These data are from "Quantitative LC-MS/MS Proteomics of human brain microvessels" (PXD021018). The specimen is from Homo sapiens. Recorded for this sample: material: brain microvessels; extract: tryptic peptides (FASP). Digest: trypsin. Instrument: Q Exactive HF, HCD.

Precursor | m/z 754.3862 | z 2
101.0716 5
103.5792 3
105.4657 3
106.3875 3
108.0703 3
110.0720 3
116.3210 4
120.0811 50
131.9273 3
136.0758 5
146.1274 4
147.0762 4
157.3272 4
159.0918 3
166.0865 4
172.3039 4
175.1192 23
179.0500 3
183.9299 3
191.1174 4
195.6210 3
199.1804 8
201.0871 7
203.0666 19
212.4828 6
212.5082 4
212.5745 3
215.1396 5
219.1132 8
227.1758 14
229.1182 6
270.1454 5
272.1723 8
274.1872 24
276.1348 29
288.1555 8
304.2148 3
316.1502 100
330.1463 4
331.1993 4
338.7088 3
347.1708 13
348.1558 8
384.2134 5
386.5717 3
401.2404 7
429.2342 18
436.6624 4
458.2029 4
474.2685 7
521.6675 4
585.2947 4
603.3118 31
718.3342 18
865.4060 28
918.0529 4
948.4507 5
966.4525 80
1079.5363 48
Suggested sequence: SDLLLTFDEAEVR
Match probability: 99%
Elemental formula: C66H106N16O24
Monoisotopic mass: 1506.7566 Da
Explained intensity: 73%
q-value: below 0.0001
From protein: Vinculin (VCL, P18206)
Protein positions: 120-132
Precursor neutral mass: 1506.758 Da
Order not fixed by the main ion series: S1-D2, A10-E11
What each peak is: 316.1502 -> b3, 966.4525 -> y8, 120.0811 -> immonium F, 1079.5363 -> y9, 603.3118 -> y5, 865.4060 -> y7, 274.1872 -> y2, 175.1192 -> y1, 203.0666 -> b2, 718.3342 -> y6, 429.2342 -> b4, 227.1758 -> LL internal, 199.1804 -> LL-CO internal, 288.1555 -> a3, 201.0871 -> EA internal, 401.2404 -> a4, 474.2685 -> y4, 229.1182 -> DL internal, 215.1396 -> LT internal, 948.4507 -> y8-H2O, 585.2947 -> y5-H2O